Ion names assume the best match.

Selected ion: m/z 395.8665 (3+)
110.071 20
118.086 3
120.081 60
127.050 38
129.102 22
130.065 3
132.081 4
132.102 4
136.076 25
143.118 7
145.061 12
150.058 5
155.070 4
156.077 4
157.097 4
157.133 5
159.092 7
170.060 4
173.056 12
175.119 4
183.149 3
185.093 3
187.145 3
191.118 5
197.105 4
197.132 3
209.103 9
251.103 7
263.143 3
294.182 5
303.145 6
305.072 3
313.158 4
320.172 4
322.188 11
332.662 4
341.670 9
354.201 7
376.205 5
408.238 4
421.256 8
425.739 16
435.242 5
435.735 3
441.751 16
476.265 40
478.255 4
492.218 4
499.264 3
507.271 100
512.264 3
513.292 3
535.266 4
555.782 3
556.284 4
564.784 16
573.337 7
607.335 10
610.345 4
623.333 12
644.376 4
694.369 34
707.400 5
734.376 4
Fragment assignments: imm F (120.081); imm Y (136.076); a2 (145.061); y1 (150.058); b2 (173.056); y2 (263.143); internal-YR (320.172); y7++ (425.739); y4 (476.265); b4 (492.218); y8++ (507.271); y9-H2O++ (555.782); y9-H2O++ isotope (556.284); y9++ (564.784); y5 (623.333); y6 (694.369)
Possible peptides:
- GDYRAFGRLM: confident
Elemental formula: C52H80N16O14S
Calculated monoisotopic mass: 1184.5761 Da
Precursor mass error: +1.4 ppm
Share of listed intensity explained: 53%
Bond coverage: 8 of 9
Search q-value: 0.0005
From protein: Galactokinase (GALK1, P51570)
Protein positions: 298-307
Protein's organism: Homo sapiens
Residues whose order the peaks leave open: G7-R8

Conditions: Species listed for the study: Escherichia coli and Homo sapiens. Recorded for this sample: strain: A549; material: cells. The peptides were not produced by a protease digestion step. Data were collected with HCD fragmentation on Orbitrap Exploris 480.